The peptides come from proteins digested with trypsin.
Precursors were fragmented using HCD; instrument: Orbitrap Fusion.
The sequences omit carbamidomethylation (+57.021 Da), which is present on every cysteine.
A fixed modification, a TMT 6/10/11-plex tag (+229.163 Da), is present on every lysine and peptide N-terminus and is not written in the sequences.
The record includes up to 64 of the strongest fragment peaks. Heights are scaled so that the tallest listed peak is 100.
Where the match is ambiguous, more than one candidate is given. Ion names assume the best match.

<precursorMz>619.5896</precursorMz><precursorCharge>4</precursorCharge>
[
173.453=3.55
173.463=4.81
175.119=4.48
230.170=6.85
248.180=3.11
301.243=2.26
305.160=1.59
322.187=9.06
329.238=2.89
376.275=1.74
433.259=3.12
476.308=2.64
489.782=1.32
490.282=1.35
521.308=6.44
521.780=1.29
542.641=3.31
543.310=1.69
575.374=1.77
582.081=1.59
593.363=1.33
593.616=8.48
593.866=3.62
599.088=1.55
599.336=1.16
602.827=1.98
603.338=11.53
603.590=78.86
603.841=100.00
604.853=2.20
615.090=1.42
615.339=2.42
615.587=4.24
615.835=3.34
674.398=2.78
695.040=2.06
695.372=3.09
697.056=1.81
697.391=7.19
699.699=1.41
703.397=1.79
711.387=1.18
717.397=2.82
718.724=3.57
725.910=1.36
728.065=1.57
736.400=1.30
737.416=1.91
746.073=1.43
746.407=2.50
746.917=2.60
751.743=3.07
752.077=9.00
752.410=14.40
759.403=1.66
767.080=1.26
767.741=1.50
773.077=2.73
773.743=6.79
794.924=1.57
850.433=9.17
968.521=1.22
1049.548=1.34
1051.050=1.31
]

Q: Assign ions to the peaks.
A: 175.12 = y1, 322.19 = y2, 521.78 = y6^2, 542.64 = y9^3, 329.24 = b1, 476.31 = b2, 575.37 = b3, 850.43 = b5, 717.40 = b8^2, 718.72 = b12^3, 767.74 = b13^3, 305.16 = y2-17, 489.78 = y6-64^2, 301.24 = a1, 603.59 = p-64^4, 615.09 = p-18^4, 230.17 = tag ion, 490.28 = y6-64^2 M+1, 603.84 = p-64^4 M+1, 615.34 = p-18^4 M+1, 615.59 = p-18^4 M+2, 615.84 = p-18^4 M+3

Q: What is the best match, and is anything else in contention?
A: VFVCDKPESM(ox)KEFR
Posterior probability: 99%

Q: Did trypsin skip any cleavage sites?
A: Missed after K11; count 1.

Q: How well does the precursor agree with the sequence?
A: Against the calculated m/z of 619.5890, the error is +0.9 ppm.

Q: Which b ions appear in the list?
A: b1, b2, b3, b5, b8, b12 and b13.

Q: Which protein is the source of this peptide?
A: Calmin (CLMN, Q96JQ2), residues 350 to 363.